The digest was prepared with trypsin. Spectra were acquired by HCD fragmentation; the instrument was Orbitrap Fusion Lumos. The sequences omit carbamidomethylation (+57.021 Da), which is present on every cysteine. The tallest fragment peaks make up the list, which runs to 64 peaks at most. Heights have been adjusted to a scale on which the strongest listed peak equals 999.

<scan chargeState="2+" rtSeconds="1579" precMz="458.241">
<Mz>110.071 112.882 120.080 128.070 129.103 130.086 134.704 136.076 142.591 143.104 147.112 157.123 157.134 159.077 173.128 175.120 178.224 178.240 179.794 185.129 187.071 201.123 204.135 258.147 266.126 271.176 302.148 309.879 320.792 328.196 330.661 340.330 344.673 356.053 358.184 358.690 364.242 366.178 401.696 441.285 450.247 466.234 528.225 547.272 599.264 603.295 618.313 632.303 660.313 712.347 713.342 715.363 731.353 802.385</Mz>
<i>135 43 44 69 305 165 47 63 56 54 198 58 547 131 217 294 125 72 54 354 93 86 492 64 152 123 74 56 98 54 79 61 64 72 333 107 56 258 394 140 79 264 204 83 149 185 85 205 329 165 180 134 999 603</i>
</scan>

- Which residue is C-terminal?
  It is lysine (K).

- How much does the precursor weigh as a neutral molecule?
  It is 914.467 Da, since (m/z − 1.00728) × 2 gives that value.

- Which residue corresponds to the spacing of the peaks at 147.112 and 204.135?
  The interval measures 57.023 and matches glycine (G), residue mass 57.021.

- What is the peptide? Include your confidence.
  LAAGHFDGK
ID confidence: 0.99

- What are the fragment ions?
  - 110.071: imm. H
- 120.080: imm. F
- 129.103: y1-H2O+
- 130.086: y1-NH3+
- 147.112: y1+
- 157.134: a2+
- 185.129: b2+
- 204.135: y2+
- 266.126: AGH internal
- 302.148: y5++
- 330.661: y6++
- 366.178: y7++
- 401.696: y8++
- 450.247: b5+
- 466.234: y4+
- 603.295: y5+
- 660.313: y6+
- 712.347: b7+
- 713.342: y7-H2O+
- 731.353: y7+
- 802.385: y8+

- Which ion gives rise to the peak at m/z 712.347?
  It is b7+ at m/z 712.347: the first 7 residues (LAAGHFD), charge 1+.